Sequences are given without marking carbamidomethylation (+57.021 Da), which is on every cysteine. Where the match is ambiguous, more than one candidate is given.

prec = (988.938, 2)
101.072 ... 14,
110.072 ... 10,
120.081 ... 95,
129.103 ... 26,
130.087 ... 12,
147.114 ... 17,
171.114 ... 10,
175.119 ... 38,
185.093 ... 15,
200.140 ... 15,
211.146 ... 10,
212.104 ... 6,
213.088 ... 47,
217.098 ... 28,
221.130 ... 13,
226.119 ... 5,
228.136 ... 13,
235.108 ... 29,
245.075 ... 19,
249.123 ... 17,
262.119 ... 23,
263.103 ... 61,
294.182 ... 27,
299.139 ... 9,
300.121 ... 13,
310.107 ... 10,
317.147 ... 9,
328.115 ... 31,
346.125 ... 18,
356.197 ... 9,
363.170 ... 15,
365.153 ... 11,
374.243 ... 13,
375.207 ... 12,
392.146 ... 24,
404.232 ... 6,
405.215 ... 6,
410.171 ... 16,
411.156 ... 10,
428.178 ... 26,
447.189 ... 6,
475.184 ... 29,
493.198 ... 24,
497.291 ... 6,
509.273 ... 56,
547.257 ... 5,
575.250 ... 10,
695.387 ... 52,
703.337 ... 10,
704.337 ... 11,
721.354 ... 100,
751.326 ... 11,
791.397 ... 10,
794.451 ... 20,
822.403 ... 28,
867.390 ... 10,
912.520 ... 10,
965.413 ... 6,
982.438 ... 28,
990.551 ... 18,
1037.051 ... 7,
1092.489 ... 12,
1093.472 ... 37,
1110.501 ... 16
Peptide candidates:
  FDETFNIQCTPDSQFK (99%)
Modifications: only the fixed ones
Chemical formula: C87H125N21O30S
Monoisotopic mass: 1975.8622 Da
Matched intensity: 73%
Backbone bonds with an ion: 10 of 15
From protein: Transmembrane protein (NCU03263, Q7SEG5)
Position in protein: 1391-1406
Observed mass: 1975.861 Da
Residues the ladder does not order: F1-D2, F5-I7, P11-D12, S13-Q14
Fragment annotation: 101.072 [immonium Q]; 120.081 [immonium F]; 129.103 [y1-H2O]; 130.087 [y1-NH3]; 147.114 [y1]; 185.093 [PD-CO internal]; 200.140 [NI-CO internal]; 213.088 [PD internal]; 221.130 [TF-CO internal]; 228.136 [NI internal]; 235.108 [a2]; 249.123 [TF internal]; 262.119 [FN internal]; 263.103 [b2]; 294.182 [y2]; 300.121 [PDS internal]; 328.115 [DET-H2O internal]; 346.125 [DET internal]; 356.197 [NIQ internal]; 363.170 [TFN internal]; 375.207 [FNI internal]; 392.146 [b3]; 404.232 [y3-H2O]; 405.215 [y3-NH3]; 428.178 [PDSQ internal]; 475.184 [b4-H2O]; 493.198 [b4]; 509.273 [y4]; 575.250 [PDSQF internal]; 703.337 [y6-H2O]; 721.354 [y6]; 822.403 [y7]; 867.390 [b7]; 965.413 [y8-NH3]; 982.438 [y8]; 1092.489 [y9-H2O]; 1093.472 [y9-NH3]; 1110.501 [y9]

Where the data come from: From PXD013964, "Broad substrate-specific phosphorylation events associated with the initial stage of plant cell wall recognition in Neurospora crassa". Species sampled: Neurospora crassa. Sample conditions: strain: FGSC 2489; genotype: wild type; medium: Vogel's salts, pre-grown on 2% sucrose; treatment: cellobiose; dose: 0.5%; time: 2 minute. Proteolysis: trypsin. Data acquired on Q Exactive.